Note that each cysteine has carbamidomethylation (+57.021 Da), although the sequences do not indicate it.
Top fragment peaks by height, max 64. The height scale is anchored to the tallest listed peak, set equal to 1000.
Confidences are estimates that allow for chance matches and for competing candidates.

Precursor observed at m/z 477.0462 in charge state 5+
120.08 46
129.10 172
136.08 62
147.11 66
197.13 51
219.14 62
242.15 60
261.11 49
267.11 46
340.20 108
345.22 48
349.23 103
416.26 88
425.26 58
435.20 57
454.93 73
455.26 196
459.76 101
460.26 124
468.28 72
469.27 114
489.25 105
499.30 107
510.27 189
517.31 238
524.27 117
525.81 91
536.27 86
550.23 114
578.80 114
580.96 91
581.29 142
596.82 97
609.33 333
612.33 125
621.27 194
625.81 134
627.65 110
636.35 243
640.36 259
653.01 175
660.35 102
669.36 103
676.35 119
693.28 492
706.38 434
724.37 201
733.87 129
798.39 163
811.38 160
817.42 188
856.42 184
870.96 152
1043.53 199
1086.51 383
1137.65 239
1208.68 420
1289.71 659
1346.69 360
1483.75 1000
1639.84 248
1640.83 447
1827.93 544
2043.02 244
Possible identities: {"AAVPSGASTGVHEAVELRDGDKSK": 0.90}
Modified residues: none
Monoisotopic mass: 2380.1983 Da
Intensity explained: 37%
Backbone bonds with an ion: 11 of 23
Stretches of unproven order: A1-V3, S5-A7, G10-V11, A14-V15, L17-S23
Fragment matches: 129.10 (y1-H2O), 147.11 (y1), 242.15 (b3), 459.76 (y8++), 524.27 (y9++), 536.27 (b7-H2O), 580.96 (y16+++), 581.29 (y16+++ isotope), 609.33 (y11++), 724.37 (b9-H2O), 733.87 (y13-NH3++), 870.96 (y16++), 1346.69 (y12), 1483.75 (y13), 1639.84 (y15), 1640.83 (y15 isotope), 1827.93 (y17), 2043.02 (y20)

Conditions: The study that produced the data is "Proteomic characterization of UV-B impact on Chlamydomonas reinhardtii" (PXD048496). Source organism: Chlamydomonas reinhardtii. The sample: material: cells, membrane-enriched pellet; treatment: control (UV-B blocked); time: 16 h; medium: High Salt Medium. The digest was prepared with trypsin. Note that the instrument was Q Exactive HF.